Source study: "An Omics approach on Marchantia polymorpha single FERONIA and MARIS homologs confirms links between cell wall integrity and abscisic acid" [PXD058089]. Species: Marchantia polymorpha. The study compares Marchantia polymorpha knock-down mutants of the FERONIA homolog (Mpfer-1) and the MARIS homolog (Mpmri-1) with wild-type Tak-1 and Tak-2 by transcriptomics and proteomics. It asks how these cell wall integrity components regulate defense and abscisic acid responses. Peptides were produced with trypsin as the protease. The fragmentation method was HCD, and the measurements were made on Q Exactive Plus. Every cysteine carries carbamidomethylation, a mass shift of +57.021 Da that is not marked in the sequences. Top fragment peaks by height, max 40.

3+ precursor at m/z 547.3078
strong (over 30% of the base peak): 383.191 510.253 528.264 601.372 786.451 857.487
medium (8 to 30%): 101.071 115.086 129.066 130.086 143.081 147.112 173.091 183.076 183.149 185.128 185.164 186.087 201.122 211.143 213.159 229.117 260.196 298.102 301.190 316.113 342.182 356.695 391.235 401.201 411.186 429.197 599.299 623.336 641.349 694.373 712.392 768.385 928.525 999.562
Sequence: EADIVIAAAGQPLMIK
Probability: 0.99
Modified residues: none
Elemental formula: C73H126N18O22S
Theoretical neutral mass: 1638.9015 Da
Precursor mass error: +0.1 ppm
Cleavages seen: 11 of 15
From protein: Uncharacterized protein (AXG93_673s1540, A0A176WIM3)
Location: 208-223
Taxon: Marchantia polymorpha
Precursor neutral mass: 1638.902 Da
Ion assignments:
ion	m/z
imm. Q	101.071
AA-CO internal	115.086
AG internal	129.066
y1-NH3	130.086
AA internal	143.081
y1	147.112
a2	173.091
b2-H2O	183.076
PL-CO internal	183.149
IA internal	185.128
IV-CO internal	185.164
GQ internal	186.087
DI-CO internal	201.122
PL internal	211.143
IV internal	213.159
DI internal	229.117
y2	260.196
b3-H2O	298.102
y5 2+	301.190
b3	316.113
PLM internal	342.182
y3	391.235
a4	401.201
b4-H2O	411.186
b4	429.197
b5-H2O	510.253
b5	528.264
y5	601.372
b6-H2O	623.336
b6	641.349
b7-H2O	694.373
b7	712.392
y7	786.451
y8	857.487
y9	928.525
y10	999.562